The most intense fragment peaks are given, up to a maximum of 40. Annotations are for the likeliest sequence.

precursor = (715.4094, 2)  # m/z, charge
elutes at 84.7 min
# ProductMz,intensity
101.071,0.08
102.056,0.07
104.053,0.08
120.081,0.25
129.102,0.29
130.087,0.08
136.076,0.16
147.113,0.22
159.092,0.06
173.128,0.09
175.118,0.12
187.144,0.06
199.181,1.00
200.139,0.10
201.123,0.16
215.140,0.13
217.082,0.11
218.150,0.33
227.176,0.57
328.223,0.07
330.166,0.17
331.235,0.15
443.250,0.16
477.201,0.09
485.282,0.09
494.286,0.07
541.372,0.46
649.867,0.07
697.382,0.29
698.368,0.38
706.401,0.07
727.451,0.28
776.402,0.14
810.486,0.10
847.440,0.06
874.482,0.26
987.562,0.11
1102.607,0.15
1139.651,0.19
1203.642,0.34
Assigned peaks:
- 147.113: y1
- 218.150: y2
- 331.235: y3
- 541.372: y5
- 727.451: y6
- 874.482: y7
- 987.562: y8
- 494.286: y8^2
- 1102.607: y9
- 1203.642: y10
- 227.176: b2
- 328.223: b3
- 443.250: b4
- 129.102: y1-H2O
- 130.087: y1-NH3
- 200.139: y2-H2O
- 201.123: y2-NH3
- 810.486: y7-CH4SO
- 1139.651: y10-CH4SO
- 649.867: y11-H2O^2
- 199.181: a2
- 706.401: p-H2O^2
- 187.144: internal LT-CO
- 215.140: internal LT
- 217.082: internal TD
- 330.166: internal LTD
- 477.201: internal TDIM(ox)
- 104.053: immonium M
- 159.092: immonium W
First choice: ILTDIM(ox)WPIIAK (99%)
Chemical formula: C68H112N14O17S
Precursor mass error: -0.6 ppm
Matched intensity: 77%
From protein: Bifunctional coenzyme A synthase (COASY, Q13057)
Position in protein: 439-450
Species: Homo sapiens

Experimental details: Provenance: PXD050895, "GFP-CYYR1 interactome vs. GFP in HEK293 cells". Species sampled: Homo sapiens. Experimental condition: strain: HEK293; material: cell lysate; extract: GFP-Trap affinity pull-down. The proteins had been digested by trypsin. How were the spectra acquired? On Q Exactive HF-X, using HCD.